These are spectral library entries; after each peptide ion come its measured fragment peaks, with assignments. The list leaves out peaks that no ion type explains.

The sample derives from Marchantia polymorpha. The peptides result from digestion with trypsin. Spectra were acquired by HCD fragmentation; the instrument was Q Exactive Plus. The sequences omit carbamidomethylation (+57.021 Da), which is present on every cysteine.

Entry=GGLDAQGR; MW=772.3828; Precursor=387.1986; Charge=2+
101.071 <3.2%> imm Q
112.087 <2.5%> imm R-NH3
115.050 <6.6%> b2
143.118 <11.2%> int GL-CO
158.092 <3.3%> y1-NH3
159.076 <1.5%> int DA-CO
171.112 <4.1%> int GL
175.119 <25.9%> y1
186.087 <1.2%> int QG
187.071 <3.1%> int DA
200.102 <1.9%> int AQ
200.139 <2.7%> a3
201.123 <5.5%> int LD-CO
215.113 <1.6%> y2-NH3
228.134 <8.7%> b3
229.117 <8.4%> int LD
232.140 <11.1%> y2
286.141 <2.4%> int GLD
315.130 <1.2%> int DAQ
325.153 <1.1%> b4-H2O
330.177 <2.9%> y6²⁺
342.190 <1.1%> y3-H2O
360.198 <16.0%> y3
378.194 <1.3%> precursor-H2O²⁺
431.235 <55.6%> y4
528.251 <4.3%> y5-H2O
529.240 <3.1%> y5-NH3
546.262 <100.0%> y5
659.343 <5.7%> y6
Probability correct: 0.99

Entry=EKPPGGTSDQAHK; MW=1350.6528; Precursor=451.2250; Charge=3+
102.055 <3.8%> a1
110.072 <16.3%> imm H
129.102 <100.0%> y1-H2O
130.086 <7.6%> y1-NH3
147.113 <11.0%> y1
155.081 <2.2%> int PG
195.112 <3.9%> int PP
233.623 <2.9%> y4-NH3²⁺
240.134 <39.9%> b2-H2O
258.145 <2.3%> b2
266.161 <3.9%> y2-H2O
284.171 <9.3%> y2
333.161 <2.4%> y10³⁺
337.190 <3.8%> b3-H2O
343.166 <4.9%> y6²⁺
355.207 <4.9%> y3
365.512 <13.9%> y11³⁺
441.703 <2.8%> y9-H2O²⁺
442.197 <2.8%> y9-NH3²⁺
445.221 <4.0%> precursor-H2O³⁺
466.242 <3.3%> y4-NH3
483.270 <5.6%> y4
490.232 <9.7%> b10-H2O²⁺
499.238 <32.5%> b10²⁺
538.759 <15.6%> y11-H2O²⁺
547.765 <66.3%> y11²⁺
598.296 <6.7%> y5
649.329 <2.1%> b7-H2O
685.326 <10.0%> y6
843.397 <2.4%> y8
900.414 <6.2%> y9
997.469 <6.1%> b10
Probability correct: 0.99